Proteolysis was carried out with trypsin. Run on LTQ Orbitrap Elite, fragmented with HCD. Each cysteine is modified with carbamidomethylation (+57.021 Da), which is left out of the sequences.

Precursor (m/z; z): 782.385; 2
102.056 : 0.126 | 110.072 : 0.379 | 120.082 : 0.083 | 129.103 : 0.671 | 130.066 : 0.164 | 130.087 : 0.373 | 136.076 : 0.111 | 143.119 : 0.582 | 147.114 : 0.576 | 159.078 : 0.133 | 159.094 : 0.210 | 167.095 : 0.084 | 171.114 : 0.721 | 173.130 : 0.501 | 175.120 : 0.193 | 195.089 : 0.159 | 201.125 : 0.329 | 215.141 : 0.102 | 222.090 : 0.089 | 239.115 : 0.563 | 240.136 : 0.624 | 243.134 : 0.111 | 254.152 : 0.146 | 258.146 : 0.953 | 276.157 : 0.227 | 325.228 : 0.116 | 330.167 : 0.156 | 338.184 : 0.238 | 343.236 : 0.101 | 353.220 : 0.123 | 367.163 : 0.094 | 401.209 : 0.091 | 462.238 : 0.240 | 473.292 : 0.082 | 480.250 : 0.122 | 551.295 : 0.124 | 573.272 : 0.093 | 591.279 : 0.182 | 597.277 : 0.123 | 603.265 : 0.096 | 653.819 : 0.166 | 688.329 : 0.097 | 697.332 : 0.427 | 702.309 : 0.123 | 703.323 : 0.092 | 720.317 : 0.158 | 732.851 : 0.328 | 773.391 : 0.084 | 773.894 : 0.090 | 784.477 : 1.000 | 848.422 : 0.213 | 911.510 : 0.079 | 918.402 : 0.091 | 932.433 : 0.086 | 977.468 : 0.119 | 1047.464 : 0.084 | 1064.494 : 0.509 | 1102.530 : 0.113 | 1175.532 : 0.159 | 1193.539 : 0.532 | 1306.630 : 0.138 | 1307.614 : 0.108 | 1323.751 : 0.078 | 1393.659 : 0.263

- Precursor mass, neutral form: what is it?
  Take the m/z, subtract 1.00728, multiply what remains by 2, and you get 1562.755 Da.

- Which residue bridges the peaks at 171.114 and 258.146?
  Observed 87.032, residue mass 87.032, matched to serine (S).

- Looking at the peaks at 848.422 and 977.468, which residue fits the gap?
  The step is 129.046; glutamate (E) has residue mass 129.043 and matches it.

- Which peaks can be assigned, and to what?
  147.114 y_1
276.157 y_2
462.238 y_3
591.279 y_4
848.422 y_6
977.468 y_7
1064.494 y_8
1193.539 y_9
597.277 y_9 2+
1306.630 y_10
653.819 y_10 2+
1393.659 y_11
697.332 y_11 2+
732.851 y_12 2+
171.114 b_2
258.146 b_3
1102.530 b_10
129.103 y_1-H2O
130.087 y_1-NH3
573.272 y_4-H2O
702.309 y_5-H2O
1047.464 y_8-NH3
1175.532 y_9-H2O
688.329 y_11-H2O 2+
240.136 b_3-H2O
353.220 b_4-H2O
143.119 a_2
159.078 int. AS
173.130 int. SL-CO
201.125 int. SL
215.141 int. LE-CO
243.134 int. LE
330.167 int. SLE
102.056 imm(E)
159.094 imm(W)

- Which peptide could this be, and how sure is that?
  {"VASLESEKEEWEK": "confident"}

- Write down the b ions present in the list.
  b2, b3 and b10.

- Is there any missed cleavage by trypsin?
  Missed cleavage count: 1; located after K8.

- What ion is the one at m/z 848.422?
  m/z 848.422 is assigned as y_6, that is, the last 6 residues (KEEWEK), charge 1+.

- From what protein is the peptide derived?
  Tropomyosin (TPM2, A0A1D8PTR7), residues 123 to 135.